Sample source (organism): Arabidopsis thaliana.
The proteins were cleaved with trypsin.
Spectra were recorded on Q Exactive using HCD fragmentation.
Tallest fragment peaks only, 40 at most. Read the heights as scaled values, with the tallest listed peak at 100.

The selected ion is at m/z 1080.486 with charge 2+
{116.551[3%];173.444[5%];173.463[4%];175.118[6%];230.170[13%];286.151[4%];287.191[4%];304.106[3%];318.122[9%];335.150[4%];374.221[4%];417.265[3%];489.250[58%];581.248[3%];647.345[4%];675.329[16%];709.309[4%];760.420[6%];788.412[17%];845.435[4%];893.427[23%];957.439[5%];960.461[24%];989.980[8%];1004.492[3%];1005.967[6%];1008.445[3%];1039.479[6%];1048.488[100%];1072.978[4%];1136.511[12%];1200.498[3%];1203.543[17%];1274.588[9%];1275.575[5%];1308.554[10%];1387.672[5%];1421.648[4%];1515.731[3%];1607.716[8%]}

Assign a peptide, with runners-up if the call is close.
* (tmt)-GSDWLGDQDAIQYM(ox)C(cam)R	0.99

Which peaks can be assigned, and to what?
prec-CH4SO++	1048.49
b3	489.25
b7	960.46
y7-CH4SO	893.43
b9	1203.54
b5	788.41
b4	675.33
tag ion	230.17
y9-CH4SO	1136.51
y11-CH4SO	1308.55
b10	1274.59
y2-NH3	318.12
y13-CH4SO	1607.72
y1	175.12
a5	760.42
y7	957.44
b11	1387.67
b2	374.22
b1	287.19
y5-CH4SO	709.31
y2	335.15
b6	845.44
y12-CH4SO	1421.65
y4-CH4SO	581.25
b12	1515.73
y9	1200.50